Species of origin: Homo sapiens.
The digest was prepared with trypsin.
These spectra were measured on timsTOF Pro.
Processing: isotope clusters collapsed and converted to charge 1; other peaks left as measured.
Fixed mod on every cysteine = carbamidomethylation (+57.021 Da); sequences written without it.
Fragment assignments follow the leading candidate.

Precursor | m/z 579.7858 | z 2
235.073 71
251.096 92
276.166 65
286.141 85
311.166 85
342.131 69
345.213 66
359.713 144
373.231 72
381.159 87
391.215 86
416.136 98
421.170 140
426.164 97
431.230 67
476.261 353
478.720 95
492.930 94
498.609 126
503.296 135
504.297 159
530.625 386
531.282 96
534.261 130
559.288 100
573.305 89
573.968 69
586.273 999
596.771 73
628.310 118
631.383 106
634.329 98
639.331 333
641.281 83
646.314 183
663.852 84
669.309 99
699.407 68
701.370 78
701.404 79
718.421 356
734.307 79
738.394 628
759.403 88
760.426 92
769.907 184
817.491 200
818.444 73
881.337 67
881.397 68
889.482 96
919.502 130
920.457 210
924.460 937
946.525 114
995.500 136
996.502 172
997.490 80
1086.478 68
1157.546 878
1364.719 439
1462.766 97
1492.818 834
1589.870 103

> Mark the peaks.
y4 at 476.261 | y5 at 639.331 | y6 at 738.394 | y8 at 924.460 | y9 at 995.500 | b4 at 421.170 | int(GEV) at 286.141

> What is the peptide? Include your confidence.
{"YAGEVYGMIR": "high"}

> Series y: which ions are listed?
y4, y5, y6, y8 and y9.